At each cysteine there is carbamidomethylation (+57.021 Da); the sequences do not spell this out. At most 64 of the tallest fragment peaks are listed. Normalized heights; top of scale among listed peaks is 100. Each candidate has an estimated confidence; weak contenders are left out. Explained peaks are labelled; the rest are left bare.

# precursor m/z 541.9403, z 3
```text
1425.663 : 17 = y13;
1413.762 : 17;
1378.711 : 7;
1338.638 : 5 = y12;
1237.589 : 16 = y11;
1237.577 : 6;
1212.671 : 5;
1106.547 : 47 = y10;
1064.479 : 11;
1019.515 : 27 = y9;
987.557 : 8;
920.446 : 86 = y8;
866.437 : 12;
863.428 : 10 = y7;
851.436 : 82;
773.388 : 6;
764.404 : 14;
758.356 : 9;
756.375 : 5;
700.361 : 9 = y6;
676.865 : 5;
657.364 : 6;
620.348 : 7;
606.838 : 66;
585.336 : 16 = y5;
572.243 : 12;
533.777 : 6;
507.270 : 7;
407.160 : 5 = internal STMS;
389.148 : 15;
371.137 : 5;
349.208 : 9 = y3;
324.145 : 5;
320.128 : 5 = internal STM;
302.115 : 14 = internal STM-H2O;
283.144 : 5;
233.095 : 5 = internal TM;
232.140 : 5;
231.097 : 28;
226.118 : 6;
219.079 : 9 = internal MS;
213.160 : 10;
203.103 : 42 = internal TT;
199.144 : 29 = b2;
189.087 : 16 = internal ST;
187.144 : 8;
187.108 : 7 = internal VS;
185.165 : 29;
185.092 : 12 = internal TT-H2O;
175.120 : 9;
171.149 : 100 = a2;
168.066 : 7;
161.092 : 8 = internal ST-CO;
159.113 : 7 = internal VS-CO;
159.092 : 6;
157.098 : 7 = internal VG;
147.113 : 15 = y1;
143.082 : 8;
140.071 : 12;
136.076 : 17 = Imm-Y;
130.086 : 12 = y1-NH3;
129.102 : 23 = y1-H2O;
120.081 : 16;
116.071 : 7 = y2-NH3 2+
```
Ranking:
1. VVSTMSVGYDHVTTK | firm
Molecular formula: C70H114N18O24S; Bonds covered: 11 of 14; Order taken from the database: H11-V12

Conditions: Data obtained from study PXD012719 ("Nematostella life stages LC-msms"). The sample is from Nematostella vectensis. Enzymatic digestion was performed using trypsin. The mass spectrometer used for acquisition was Q Exactive. Fragment peaks have been charge-reduced to 1+ wherever their charge could be determined.